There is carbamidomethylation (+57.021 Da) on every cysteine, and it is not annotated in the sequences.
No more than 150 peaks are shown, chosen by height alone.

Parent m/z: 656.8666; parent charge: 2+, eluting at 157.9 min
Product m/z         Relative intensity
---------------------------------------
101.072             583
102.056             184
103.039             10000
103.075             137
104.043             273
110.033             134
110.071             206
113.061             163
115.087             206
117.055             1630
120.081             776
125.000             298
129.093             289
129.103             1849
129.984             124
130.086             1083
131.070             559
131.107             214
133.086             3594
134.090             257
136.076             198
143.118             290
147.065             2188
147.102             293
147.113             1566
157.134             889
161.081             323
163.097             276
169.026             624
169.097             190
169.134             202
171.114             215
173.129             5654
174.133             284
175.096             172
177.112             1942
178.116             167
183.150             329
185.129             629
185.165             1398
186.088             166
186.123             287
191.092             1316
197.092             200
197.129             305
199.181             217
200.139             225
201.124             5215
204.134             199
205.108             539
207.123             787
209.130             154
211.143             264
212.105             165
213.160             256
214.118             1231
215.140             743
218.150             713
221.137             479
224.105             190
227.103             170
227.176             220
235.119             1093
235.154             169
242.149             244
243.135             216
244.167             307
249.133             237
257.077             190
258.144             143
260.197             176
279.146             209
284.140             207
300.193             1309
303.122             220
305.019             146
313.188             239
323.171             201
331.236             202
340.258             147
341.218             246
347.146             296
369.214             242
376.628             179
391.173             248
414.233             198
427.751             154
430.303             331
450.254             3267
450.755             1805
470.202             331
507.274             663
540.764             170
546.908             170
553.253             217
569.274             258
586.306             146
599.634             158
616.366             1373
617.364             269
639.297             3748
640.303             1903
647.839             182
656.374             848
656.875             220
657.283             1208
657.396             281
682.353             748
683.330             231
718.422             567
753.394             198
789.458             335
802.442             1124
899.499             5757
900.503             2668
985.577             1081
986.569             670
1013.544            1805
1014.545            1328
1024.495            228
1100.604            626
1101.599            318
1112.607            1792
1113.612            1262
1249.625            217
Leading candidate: TVVNPWGEVLAK
Match probability: 99%
Molecular formula: C61H97N15O17
Calculated mass: 1311.7187 Da
Precursor error: -0.0 ppm
Share of listed intensity explained: 43%
Backbone bonds with an ion: 9 of 11
Species: Homo sapiens
Observed mass: 1311.719 Da
Stretches of unproven order: T1-V2, G7-E8
Assigned peaks:
147.113	y1+
218.150	y2+
331.236	y3+
430.303	y4+
616.366	y6+
802.442	y7+
899.499	y8+
450.254	y8++
1013.544	y9+
507.274	y9++
1112.607	y10+
201.124	b2+
300.193	b3+
414.233	b4+
129.103	y1-H2O+
130.086	y1-NH3+
200.139	y2-H2O+
173.129	a2+
313.188	VVN internal
470.202	PWGE internal
569.274	PWGEV internal
682.353	PWGEVL internal
102.056	imm(E)
174.133	a2+ 13C
450.755	y8++ 13C
617.364	y6+ 13C
900.503	y8+ 13C
1014.545	y9+ 13C
1113.612	y10+ 13C

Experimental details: organism=Homo sapiens. The sample: method: Q Exactive, LC-MS/MS. Dissociation method: HCD.